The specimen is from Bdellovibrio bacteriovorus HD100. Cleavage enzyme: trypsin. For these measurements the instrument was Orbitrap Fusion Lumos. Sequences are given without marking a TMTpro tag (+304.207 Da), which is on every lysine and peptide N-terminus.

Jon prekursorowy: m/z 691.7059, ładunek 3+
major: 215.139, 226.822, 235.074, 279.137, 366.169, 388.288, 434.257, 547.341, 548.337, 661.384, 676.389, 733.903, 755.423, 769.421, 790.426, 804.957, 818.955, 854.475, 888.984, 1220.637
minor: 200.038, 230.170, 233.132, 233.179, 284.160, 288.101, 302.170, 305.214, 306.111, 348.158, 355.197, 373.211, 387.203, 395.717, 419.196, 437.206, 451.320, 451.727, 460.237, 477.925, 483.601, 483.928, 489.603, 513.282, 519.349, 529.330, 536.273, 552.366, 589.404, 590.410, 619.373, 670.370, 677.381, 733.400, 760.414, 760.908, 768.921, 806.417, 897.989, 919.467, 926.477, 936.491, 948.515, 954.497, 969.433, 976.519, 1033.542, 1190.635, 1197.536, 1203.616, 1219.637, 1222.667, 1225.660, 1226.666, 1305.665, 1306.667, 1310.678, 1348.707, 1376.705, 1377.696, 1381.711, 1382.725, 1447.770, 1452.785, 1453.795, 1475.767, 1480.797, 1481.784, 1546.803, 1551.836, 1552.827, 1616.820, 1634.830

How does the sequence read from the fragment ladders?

The precursor ion (m/z 691.7059, charge 3+) has a neutral mass of 2072.096 Da.

y series, read from the C-terminus, starting from water plus a proton (19.018):
y2 279.137: +260.119 = a gap that could be L/I + M(+15.99), or P + Y
y3 366.169: +87.032 = S
y4 437.206: +71.037 = A
y5 536.273: +99.067 = V
Intact peptide (MH+) less the final y ion: 1536.83 = a gap that this step does not resolve

b-ion ladder, read starting at the N-terminus, from a single proton (1.007):
b1 434.257: +433.250 = E with the terminal +304.21
b2 547.341: +113.084 = L/I
b3 661.384: +114.043 = N
b4 790.426: +129.042 = E
b5 919.467: +129.041 = E

Given the precursor mass, the b ion at 919.467 and the y ion at 536.273 break bonds that are 618.37 apart: a gap that could be K(+304.21) + W

Together the steps give ELNEE[618.37]VAS[260.119], with each open stretch written as its mass. I and L are not distinguished.

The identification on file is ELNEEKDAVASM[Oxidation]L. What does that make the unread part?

K[TMTpro]DA weighs 618.366, for the gap of 618.37.
M[Oxidation]L weighs 260.119, for the gap of 260.119.
The peptide's calculated mass is 2072.096 Da.

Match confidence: 0.99
Ion assignments: {"279.137": "y2+", "366.169": "y3+", "437.206": "y4+", "536.273": "y5+", "434.257": "b1+", "547.341": "b2+", "661.384": "b3+", "790.426": "b4+", "919.467": "b5+", "676.389": "b6++", "733.903": "b7++", "769.421": "b8++", "818.955": "b9++", "854.475": "b10++", "897.989": "b11++", "215.139": "y2-CH4SO+", "302.170": "y3-CH4SO+", "348.158": "y3-H2O+", "373.211": "y4-CH4SO+", "419.196": "y4-H2O+", "529.330": "b2-H2O+", "760.414": "b8-H2O++", "760.908": "b8-NH3++", "888.984": "b11-H2O++", "519.349": "a2+", "670.370": "precursor-CH4SO+++", "235.074": "internal-SM[Oxidation]", "288.101": "internal-ASM[Oxidation]-H2O", "306.111": "internal-ASM[Oxidation]", "548.337": "internal-KD", "619.373": "internal-KDA", "677.381": "internal-EKD", "806.417": "internal-EEKD", "305.214": "intact tag"}